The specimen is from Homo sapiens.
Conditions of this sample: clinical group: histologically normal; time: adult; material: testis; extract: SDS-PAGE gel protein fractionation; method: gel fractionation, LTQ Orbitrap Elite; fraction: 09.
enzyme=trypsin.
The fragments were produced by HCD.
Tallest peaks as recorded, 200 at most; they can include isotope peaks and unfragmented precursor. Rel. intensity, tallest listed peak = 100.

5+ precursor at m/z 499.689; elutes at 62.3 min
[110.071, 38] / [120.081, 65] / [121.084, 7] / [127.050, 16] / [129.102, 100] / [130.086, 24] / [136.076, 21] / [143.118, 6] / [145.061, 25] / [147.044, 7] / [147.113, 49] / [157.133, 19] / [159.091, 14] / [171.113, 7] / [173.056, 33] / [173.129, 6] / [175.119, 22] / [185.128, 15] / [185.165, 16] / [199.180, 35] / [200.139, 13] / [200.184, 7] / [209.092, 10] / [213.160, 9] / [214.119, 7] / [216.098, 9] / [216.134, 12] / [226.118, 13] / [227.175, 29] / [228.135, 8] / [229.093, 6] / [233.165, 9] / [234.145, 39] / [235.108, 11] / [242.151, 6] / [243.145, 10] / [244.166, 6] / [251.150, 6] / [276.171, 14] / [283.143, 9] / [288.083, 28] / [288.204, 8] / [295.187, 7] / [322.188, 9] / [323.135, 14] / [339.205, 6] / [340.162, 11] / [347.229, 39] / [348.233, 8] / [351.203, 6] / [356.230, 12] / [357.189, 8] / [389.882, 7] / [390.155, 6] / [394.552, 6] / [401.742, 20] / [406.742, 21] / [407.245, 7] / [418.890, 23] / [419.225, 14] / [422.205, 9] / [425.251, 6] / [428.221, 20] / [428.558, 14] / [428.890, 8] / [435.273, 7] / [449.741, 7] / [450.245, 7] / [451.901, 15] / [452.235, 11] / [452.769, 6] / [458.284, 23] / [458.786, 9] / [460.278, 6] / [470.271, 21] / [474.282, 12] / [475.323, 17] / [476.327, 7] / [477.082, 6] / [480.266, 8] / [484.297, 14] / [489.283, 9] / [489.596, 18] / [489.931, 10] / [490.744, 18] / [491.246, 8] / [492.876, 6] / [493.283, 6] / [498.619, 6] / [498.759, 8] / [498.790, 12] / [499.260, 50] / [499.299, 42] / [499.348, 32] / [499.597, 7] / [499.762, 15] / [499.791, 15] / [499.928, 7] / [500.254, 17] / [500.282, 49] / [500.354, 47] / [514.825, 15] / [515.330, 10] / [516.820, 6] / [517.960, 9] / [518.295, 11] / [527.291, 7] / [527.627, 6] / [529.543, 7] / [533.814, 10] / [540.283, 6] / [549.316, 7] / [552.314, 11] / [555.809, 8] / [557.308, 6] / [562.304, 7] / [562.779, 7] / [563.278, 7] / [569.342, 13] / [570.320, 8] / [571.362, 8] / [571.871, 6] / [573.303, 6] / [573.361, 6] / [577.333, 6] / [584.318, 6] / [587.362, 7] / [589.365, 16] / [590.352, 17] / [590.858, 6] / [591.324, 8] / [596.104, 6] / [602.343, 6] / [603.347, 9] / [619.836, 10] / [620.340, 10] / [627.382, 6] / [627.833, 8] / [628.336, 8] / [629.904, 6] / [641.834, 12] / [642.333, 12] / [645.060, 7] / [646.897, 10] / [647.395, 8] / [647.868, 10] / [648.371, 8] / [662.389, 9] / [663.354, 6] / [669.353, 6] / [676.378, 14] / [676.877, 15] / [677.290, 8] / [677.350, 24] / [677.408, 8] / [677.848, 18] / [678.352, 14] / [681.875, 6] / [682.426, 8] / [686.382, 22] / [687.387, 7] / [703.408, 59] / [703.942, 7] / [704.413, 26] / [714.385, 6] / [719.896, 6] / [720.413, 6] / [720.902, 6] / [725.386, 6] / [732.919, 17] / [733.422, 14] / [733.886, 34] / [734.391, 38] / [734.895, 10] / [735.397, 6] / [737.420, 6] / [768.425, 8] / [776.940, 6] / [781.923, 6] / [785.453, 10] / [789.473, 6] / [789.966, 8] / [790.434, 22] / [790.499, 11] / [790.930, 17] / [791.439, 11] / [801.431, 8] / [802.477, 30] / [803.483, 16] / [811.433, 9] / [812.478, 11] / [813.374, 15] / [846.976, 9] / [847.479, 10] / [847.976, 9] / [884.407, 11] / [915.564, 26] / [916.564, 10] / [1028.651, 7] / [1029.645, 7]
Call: DGDFKNLKNLHALILVNNKISK
Confidence: very strong
Chemical formula: C112H188N32O32
Intensity explained: 53%
Precursor neutral mass: 2493.409 Da
Stretches of unproven order: D1-G2, F4-N6, L7-L10
Fragment ions: 110.071 immonium H, 120.081 immonium F, 121.084 immonium F 13C, 129.102 y1-H2O, 130.086 y1-NH3, 145.061 a2, 147.113 y1, 157.133 internal AL-CO, 173.056 b2, 185.128 internal AL, 185.165 internal LV-CO, 199.180 internal LI-CO, 200.139 internal NL-CO, 200.184 internal LI-CO 13C, 213.160 internal LV, 214.119 internal VN, 216.134 y2-H2O, 227.175 internal LI, 228.135 internal NL, 229.093 internal NN, 234.145 y2, 243.145 internal KN, 251.150 internal LH, 276.171 internal FK, 288.083 b3, 295.187 y5++, 322.188 internal LHA, 347.229 y3, 348.233 y3 13C, 356.230 internal KNL, 357.189 internal NNK, 401.742 y7++, 428.221 b11+++, 428.558 b11+++ 13C, 428.890 b11+++ 13C2, 435.273 internal LHAL, 451.901 b12+++, 452.235 b12+++ 13C, 458.284 y8++, 458.786 y8++ 13C, 470.271 internal NLKN, 475.323 y4, 476.327 y4 13C, 489.596 b13+++, 489.931 b13+++ 13C, 514.825 y9++, 515.330 y9++ 13C, 527.291 b14+++, 527.627 b14+++ 13C, 571.362 y10++, 573.303 b10++, 589.365 y5, 641.834 b11++, 642.333 b11++ 13C, 677.290 b6, 677.350 b12++, 677.848 b12++ 13C, 678.352 b12++ 13C2, 686.382 y6-NH3, 687.387 y6-NH3 13C, 703.408 y6, 704.413 y6 13C, 733.886 b13++, 734.391 b13++ 13C, 734.895 b13++ 13C2, 735.397 b13++ 13C3, 781.923 b14-NH3++, 785.453 y7-NH3, 790.434 b14++, 790.930 b14++ 13C, 802.477 y7, 803.483 y7 13C, 846.976 b15++, 847.479 b15++ 13C, 847.976 b15++ 13C2, 915.564 y8, 916.564 y8 13C, 1028.651 y9, 1029.645 y9 13C